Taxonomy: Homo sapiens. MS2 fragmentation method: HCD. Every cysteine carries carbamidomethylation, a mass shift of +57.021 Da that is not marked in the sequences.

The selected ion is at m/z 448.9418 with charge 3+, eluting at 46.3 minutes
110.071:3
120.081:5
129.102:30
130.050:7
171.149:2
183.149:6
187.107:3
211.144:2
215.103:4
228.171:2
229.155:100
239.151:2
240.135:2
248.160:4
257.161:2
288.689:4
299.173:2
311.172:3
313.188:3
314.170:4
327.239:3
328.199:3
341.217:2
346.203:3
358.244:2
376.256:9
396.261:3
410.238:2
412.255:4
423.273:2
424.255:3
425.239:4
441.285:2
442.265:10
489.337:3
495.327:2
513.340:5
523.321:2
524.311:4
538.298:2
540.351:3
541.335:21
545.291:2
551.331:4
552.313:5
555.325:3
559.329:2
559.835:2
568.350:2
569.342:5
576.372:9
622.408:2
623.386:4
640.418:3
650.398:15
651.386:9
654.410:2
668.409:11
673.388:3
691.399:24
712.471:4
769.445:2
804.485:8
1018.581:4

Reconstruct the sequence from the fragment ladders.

The precursor ion (m/z 448.9418, charge 3+) has a neutral mass of 1343.804 Da.

For the y series, read from the C-terminus and start from water plus a proton (19.018):
y2 248.160: +229.142 = possibly K + T
y3 376.256: +128.096 = K
y4 489.337: +113.081 = L/I
y5 576.372: +87.035 = S
y6 691.399: +115.027 = D
y7 804.485: +113.086 = L/I
y9 1018.581: +214.096 = possibly D + V
Last y ion to whole peptide (MH+): 326.23 = residues not identified by this step

b-ion series, N-terminus onward, starting at 1.007 (a proton):
b2 228.171: +227.164 = possibly K + V
b3 327.239: +99.068 = V
b4 442.265: +115.026 = D
b5 541.335: +99.070 = V
b7 769.445: +228.110 = possibly D + L/I, or E + V, or M + P

Together the steps give [gap 227.164]VDVLDSLK[gap 229.142], with each open stretch written as its mass. L = Leu or Ile.

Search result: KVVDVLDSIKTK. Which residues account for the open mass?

227.164: KV, 227.163 by calculation
229.142: TK, 229.143 by calculation
Peptide mass: 1343.802 Da (calculated).

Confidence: confident
Labelled peaks: 129.102 = y1-H2O, 211.144 = b2-NH3, 228.171 = b2, 248.160 = y2, 288.689 = y5++, 314.170 = int. VVD, 327.239 = b3, 346.203 = y6++, 358.244 = y3-H2O, 376.256 = y3, 424.255 = b4-H2O, 425.239 = b4-NH3, 442.265 = b4, 489.337 = y4, 513.340 = a5, 523.321 = b5-H2O, 524.311 = b5-NH3, 541.335 = b5, 559.329 = y10++, 559.835 = y10++ iso1, 576.372 = y5, 673.388 = y6-H2O, 691.399 = y6, 769.445 = b7, 804.485 = y7, 1018.581 = y9